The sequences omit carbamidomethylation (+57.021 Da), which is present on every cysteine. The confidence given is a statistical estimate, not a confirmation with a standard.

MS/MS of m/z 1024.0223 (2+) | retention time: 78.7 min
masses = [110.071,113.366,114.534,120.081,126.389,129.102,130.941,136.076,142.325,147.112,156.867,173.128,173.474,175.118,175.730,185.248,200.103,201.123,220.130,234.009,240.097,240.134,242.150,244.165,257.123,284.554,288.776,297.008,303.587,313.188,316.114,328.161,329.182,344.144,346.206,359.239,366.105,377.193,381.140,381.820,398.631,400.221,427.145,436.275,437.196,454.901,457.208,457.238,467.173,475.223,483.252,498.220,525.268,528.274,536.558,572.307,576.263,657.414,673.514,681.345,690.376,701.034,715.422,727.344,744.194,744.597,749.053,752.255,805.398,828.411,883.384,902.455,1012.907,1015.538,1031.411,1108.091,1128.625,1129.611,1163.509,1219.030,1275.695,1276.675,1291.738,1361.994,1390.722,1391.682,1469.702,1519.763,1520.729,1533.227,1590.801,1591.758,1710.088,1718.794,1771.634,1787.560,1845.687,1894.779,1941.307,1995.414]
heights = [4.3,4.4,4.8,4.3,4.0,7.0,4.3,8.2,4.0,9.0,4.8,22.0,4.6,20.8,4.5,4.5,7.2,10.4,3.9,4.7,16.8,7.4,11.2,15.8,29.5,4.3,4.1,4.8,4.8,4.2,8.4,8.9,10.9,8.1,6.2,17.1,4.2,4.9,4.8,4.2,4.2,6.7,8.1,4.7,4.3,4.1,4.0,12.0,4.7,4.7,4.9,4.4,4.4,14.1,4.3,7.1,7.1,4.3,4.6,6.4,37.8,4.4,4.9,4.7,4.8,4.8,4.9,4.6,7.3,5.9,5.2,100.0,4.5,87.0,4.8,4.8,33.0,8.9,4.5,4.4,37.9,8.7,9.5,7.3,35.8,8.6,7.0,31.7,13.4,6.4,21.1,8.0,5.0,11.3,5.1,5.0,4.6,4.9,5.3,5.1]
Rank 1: SLQQAEDFILPDTTEALR
Assignment confidence: confident, 99%
Elemental formula: C89H143N23O32
Error: +1.5 ppm
Intensity explained: 56%
Backbone bonds with an ion: 13 of 17
Precursor neutral mass: 2046.030 Da
Explained peaks: {"immonium F": 120.081, "a2": 173.128, "y1": 175.118, "int QA": 200.103, "b2": 201.123, "int LQ": 242.150, "int QQ": 257.123, "int AED": 316.114, "int QQA": 328.161, "b3": 329.182, "y3": 359.239, "b4": 457.238, "b5": 528.274, "y5-NH3": 572.307, "y6": 690.376, "y7": 805.398, "y8": 902.455, "y9": 1015.538, "y10": 1128.625, "y11": 1275.695, "y12": 1390.722, "y13": 1519.763, "y14": 1590.801}

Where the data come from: The origin of the sample is Homo sapiens. Sample conditions: clinical group: histologically normal; time: adult; material: B cells; extract: basic reversed-phase peptide fractionation; method: basic reversed-phase fractionation, LTQ Orbitrap Elite; fraction: 08. Ion dissociation was performed by HCD.